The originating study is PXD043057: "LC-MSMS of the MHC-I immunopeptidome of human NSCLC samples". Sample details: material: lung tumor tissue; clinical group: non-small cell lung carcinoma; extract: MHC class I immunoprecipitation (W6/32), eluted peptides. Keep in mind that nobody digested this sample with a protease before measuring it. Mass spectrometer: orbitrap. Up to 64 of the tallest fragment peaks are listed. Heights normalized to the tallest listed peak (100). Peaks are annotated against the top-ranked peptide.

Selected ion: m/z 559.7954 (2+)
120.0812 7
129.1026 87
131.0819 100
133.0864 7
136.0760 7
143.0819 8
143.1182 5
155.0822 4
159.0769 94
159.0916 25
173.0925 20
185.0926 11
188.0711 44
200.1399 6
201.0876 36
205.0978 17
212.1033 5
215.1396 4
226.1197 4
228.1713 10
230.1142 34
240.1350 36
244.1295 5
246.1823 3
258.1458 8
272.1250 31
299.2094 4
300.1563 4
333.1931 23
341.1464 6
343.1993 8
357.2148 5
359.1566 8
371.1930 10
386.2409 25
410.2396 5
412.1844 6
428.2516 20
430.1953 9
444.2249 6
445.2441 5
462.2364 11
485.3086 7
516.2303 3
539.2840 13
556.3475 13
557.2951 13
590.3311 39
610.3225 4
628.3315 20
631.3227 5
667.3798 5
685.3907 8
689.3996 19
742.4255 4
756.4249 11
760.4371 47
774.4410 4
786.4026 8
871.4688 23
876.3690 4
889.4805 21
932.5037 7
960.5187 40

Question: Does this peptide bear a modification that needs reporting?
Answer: Nope.

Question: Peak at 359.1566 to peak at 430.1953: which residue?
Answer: Gap: 71.0387 | Match: alanine (A) | Residue mass: 71.0371

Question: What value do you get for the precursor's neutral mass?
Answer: 1117.576 Da, obtained as 2 × (m/z − 1.00728).

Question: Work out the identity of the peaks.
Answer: 205.0978 y1, 333.1931 y2, 462.2364 y3, 590.3311 y4, 689.3996 y5, 760.4371 y6, 889.4805 y7, 445.2441 y7++, 960.5187 y8, 159.0769 b2, 230.1142 b3, 359.1566 b4, 430.1953 b5, 786.4026 b8, 444.2249 y3-H2O, 742.4255 y6-H2O, 871.4688 y7-H2O, 212.1033 b3-H2O, 341.1464 b4-H2O, 412.1844 b5-H2O, 131.0819 a2, 143.0819 int. AA, 173.0925 int. AE-CO, 201.0876 int. AE, 228.1713 int. VK, 240.1350 int. KE-H2O, 258.1458 int. KE, 272.1250 int. AAE, 299.2094 int. AVK, 300.1563 int. EAV, 357.2148 int. VKE, 371.1930 int. AEAV, 386.2409 int. KEK, 428.2516 int. EAVK, 485.3086 int. VKEK, 159.0916 imm(W)

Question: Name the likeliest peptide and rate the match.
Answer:
1. SAAEAVKEKW [0.99]